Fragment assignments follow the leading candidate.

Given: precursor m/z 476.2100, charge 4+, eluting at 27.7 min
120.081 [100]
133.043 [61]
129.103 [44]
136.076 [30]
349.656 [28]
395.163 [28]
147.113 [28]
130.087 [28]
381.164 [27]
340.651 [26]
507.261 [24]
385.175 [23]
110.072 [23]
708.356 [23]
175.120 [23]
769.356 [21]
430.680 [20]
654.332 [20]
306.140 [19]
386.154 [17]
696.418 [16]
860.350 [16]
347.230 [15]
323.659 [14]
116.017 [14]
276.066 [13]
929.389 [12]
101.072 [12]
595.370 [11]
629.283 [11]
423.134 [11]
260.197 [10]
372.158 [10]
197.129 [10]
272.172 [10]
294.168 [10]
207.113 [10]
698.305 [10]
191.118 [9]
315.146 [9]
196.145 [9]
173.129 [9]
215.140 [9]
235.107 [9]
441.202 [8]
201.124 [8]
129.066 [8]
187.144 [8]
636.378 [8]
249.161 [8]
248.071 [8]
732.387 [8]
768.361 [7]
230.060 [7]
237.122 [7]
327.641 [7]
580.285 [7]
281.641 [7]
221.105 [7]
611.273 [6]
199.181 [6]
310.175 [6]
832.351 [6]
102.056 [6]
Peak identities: 147.113 -> y1 +K, 260.197 -> y2 +L, 347.230 -> y3 +S, 507.261 -> y4 +C[+57.0215], 654.332 -> y5 +F, 769.356 -> y6 +D, 929.389 -> y7 +C[+57.0215], 294.168 -> b2 +RH, 441.202 -> b3 +M[+15.9949], 221.105 -> b3²⁺, 629.283 -> b5 +ST, 315.146 -> b5²⁺, 395.163 -> b6²⁺ +C[+57.0215], 860.350 -> b7 +A, 430.680 -> b7²⁺, 129.103 -> y1-H2O, 130.087 -> y1-NH3, 611.273 -> b5-H2O, 306.140 -> b5-H2O²⁺, 386.154 -> b6-H2O²⁺, 173.129 -> int SL-CO, 201.124 -> int SL, 230.060 -> int C[+57.0215]S-H2O, 248.071 -> int C[+57.0215]S, 276.066 -> int C[+57.0215]D, 423.134 -> int C[+57.0215]DF, 110.072 -> H immonium, 120.081 -> F immonium, 133.043 -> C(cam) immonium
Assignment: RHM[+15.9949]STC[+57.0215]ALC[+57.0215]DFC[+57.0215]SLK (prob. 99%)
Modifications: oxidation on M3, carbamidomethylation on C6, carbamidomethylation on C9 and carbamidomethylation on C12 | Explained intensity: 58% | Backbone bonds with an ion: 12 of 14 | From protein: Acrosin-binding protein (ACRBP, Q8NEB7) | Observed mass: 1900.811 Da | Order not shown by the fragments: R1-H2, S4-T5

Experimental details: The sample was sourced from Homo sapiens. Experimental condition: material: ejaculated spermatozoa. For digestion, trypsin was used. The method of fragmentation was HCD.